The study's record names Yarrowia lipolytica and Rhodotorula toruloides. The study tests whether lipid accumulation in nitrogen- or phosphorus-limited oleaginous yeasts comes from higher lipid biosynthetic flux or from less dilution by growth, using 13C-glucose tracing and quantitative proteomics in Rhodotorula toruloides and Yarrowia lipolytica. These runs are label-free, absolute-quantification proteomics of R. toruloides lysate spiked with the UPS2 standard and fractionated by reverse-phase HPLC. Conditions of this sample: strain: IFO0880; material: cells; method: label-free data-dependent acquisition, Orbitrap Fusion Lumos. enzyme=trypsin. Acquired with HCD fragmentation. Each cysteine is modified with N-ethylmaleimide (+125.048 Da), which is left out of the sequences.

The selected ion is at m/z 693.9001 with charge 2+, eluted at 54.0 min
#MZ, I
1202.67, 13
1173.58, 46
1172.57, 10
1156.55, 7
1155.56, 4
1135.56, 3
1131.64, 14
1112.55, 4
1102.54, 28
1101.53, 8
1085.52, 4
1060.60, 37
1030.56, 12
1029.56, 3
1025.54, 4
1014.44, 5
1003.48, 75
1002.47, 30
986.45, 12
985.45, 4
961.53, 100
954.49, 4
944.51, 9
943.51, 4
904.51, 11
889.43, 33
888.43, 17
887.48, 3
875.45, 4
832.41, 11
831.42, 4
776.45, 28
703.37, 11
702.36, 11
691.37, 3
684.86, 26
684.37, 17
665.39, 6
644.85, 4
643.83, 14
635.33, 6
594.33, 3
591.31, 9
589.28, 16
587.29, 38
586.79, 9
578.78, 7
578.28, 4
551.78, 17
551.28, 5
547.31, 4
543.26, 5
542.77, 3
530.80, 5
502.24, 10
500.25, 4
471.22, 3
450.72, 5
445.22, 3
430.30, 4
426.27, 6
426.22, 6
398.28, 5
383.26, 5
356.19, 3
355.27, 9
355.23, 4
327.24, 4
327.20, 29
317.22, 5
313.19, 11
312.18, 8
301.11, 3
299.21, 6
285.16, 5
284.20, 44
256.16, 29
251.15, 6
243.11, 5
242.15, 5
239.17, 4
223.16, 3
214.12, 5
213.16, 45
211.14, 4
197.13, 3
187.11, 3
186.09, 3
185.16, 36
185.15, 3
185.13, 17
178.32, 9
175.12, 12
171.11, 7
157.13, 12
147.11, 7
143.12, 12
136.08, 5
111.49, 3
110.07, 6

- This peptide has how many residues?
  Residue count: 15.

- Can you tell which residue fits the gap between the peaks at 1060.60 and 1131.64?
  The distance between the peaks is 71.04, which fits the residue mass of alanine (A), 71.04.

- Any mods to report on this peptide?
  The answer is no.

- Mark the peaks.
    147.11 y1
  317.22 y3
  430.30 y4
  776.45 y8
  904.51 y9
  961.53 y10
  1060.60 y11
  530.80 y11++
  1131.64 y12
  1202.67 y13
  185.13 b2
  256.16 b3
  327.20 b4
  426.27 b5
  299.21 y3-H2O
  887.48 y9-NH3
  943.51 y10-H2O
  944.51 y10-NH3
  594.33 b7-NH3
  157.13 a2
  242.15 internal-AAV
  243.11 internal-GQG
  284.20 internal-LGI
  285.16 internal-VGQ
  356.19 internal-AVGQ

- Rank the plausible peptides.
  ALAAVGQGTTSLGIK
Reliability: almost certain
Alternative assignments: none in contention

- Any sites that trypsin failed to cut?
  Count: 0.